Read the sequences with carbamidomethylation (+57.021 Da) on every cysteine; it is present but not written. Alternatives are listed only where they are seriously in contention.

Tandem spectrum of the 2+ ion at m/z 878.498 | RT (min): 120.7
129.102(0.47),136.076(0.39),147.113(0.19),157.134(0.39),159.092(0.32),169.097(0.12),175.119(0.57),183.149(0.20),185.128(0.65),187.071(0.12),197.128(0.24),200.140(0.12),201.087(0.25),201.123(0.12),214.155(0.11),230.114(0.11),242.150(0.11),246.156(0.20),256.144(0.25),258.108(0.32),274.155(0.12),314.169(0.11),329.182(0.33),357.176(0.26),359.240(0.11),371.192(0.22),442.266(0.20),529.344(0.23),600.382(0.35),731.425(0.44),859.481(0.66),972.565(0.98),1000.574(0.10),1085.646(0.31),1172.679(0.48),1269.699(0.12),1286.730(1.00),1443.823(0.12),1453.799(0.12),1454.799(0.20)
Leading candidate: IAEGVNSLLQMAGLLAR (0.99)
Modifications: none | Formula: C76H134N22O23S | Theoretical neutral mass: 1754.9713 Da | Share of listed intensity explained: 71% | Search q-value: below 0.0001 | Precursor neutral mass: 1754.981 Da | Residues the ladder does not order: I1-A2, G13-L14
Labelled peaks: a2 = 157.134, y1 = 175.119, b2 = 185.128, int. EG = 187.071, int. AE = 201.087, int. SL = 201.123, int. LQ-CO = 214.155, int. LQ = 242.150, y2 = 246.156, int. AEG = 258.108, b3 = 314.169, int. AEGV = 357.176, y3 = 359.240, b4 = 371.192, int. SLLQ = 442.266, y5 = 529.344, y6 = 600.382, y7 = 731.425, y8 = 859.481, y9 = 972.565, y10 = 1085.646, y11 = 1172.679, y12-NH3 = 1269.699, y12 = 1286.730

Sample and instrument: Derived from Homo sapiens. Cells lysed in urea/thiourea/CHAPS buffer, proteins stacked in acrylamide gel, in-gel trypsin digestion; label-free LC-MS on Ultimate 3000 RSLC with 2 h gradient and Q Exactive Plus, data-dependent top10; MaxQuant LFQ. Recorded for this sample: strain: UM-UC-3; material: cultured cells; genotype: HDAC5 overexpression (lentiviral); health: urothelial carcinoma; medium: DMEM GlutaMAX with 10% fetal calf serum. Digestion was done with trypsin. MS/MS fragmentation: HCD.